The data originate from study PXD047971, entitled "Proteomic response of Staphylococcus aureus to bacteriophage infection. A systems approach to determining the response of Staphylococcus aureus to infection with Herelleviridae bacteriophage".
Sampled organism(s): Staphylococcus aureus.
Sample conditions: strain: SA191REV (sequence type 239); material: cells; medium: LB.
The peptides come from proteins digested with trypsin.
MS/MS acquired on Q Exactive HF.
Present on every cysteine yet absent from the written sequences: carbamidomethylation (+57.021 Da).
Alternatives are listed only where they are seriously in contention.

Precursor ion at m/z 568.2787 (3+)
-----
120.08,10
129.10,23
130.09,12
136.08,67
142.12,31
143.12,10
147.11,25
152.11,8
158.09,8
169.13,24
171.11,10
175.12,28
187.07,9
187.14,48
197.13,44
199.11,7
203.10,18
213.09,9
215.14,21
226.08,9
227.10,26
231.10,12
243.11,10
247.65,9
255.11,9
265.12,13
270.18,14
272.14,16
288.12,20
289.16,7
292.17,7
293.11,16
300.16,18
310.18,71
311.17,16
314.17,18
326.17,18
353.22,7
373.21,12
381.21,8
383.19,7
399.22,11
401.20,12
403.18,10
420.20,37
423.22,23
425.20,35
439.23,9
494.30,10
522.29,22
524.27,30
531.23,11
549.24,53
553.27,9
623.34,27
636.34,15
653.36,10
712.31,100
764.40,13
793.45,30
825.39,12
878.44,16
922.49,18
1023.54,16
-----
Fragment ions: y5 (712.31); immonium Y (136.08); y4 (549.24); b2 (197.13); y3 (420.20); y1 (175.12); internal PE (227.10); a2 (169.13); b4 (423.22); b5 (522.29); b3 (326.17); y2-NH3 (272.14); internal YE (293.11); b8 (878.44); internal PVN (311.17); b6 (636.34); internal YE-CO (265.12); b7 (764.40); y6 (825.39); y4-H2O (531.23); y3-NH3 (403.18); a5 (494.30); internal NQ (243.11); internal PVNQ (439.23); internal PVNQN (553.27); y1-NH3 (158.09); y2 (289.16); internal PE-CO (199.11)
Ranked matches:
1) VPEPVNQNIYEMNR	0.98
Modified residues: none
Chemical formula: C73H115N21O24S
Precursor error: -0.1 ppm
Matched intensity: 50%
Order not fixed by the main ion series: V1-P2